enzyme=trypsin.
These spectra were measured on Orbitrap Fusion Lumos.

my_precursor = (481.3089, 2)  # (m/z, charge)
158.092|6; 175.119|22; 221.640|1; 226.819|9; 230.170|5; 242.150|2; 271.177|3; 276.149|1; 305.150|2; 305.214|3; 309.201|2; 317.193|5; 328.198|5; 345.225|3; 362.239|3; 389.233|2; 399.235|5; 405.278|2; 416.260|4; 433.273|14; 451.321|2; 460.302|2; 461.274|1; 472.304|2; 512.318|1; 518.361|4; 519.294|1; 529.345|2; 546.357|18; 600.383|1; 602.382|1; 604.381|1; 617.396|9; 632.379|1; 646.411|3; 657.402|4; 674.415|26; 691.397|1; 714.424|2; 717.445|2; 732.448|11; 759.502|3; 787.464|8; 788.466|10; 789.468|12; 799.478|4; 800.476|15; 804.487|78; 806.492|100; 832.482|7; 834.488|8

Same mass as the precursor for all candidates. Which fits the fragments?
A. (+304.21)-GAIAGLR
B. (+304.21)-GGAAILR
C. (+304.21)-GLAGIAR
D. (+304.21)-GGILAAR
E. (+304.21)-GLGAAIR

(+304.21)-GAIAGLR (A). Ion types: b and y; matched: 10 for A, 4 for B, 5 for C, 4 for D and 4 for E.

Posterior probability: 99%
What each peak is:
y1-NH3: 158.092
y1: 175.119
int(IAG): 242.150
y2-NH3: 271.177
whole tag: 305.214
y3-NH3: 328.198
y3: 345.225
b1: 362.239
y4-NH3: 399.235
a2: 405.278
y4: 416.260
b2: 433.273
parent-H2O^2: 472.304
y5-NH3: 512.318
a3: 518.361
y5: 529.345
b3: 546.357
y6: 600.383
b4: 617.396
b5: 674.415